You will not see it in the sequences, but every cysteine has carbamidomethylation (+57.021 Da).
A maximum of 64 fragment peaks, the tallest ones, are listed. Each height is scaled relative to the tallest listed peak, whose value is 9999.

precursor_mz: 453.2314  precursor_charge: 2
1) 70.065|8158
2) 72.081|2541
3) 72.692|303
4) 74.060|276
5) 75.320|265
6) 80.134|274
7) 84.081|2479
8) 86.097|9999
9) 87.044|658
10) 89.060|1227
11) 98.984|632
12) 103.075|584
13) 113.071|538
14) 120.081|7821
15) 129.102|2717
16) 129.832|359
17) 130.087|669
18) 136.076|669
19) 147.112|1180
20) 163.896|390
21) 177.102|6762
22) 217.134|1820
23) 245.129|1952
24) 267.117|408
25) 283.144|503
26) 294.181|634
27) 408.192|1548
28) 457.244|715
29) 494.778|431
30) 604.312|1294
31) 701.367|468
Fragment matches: 70.065 [Imm-P], 84.081 [Imm-K-NH3], 120.081 [Imm-F], 129.102 [y1-H2O], 130.087 [y1-NH3], 136.076 [Imm-Y], 147.112 [y1], 177.102 [a2], 217.134 [int FP-CO], 245.129 [int FP], 294.181 [y2], 408.192 [int PFY], 457.244 [y3], 604.312 [y4], 701.367 [y5]
Candidate: GFPFYFK - 0.95
PTMs: none
Chemical formula: C49H60N8O9
Precursor error: -0.1 ppm
Matched intensity: 67%
Bond coverage: 5 of 6
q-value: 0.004
Termini: one end was not made by the enzyme
Residues the ladder does not order: G1-F2

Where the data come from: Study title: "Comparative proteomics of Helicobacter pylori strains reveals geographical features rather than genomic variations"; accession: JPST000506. Sample conditions: organism: Helicobacter pylori. The proteins had been digested by trypsin.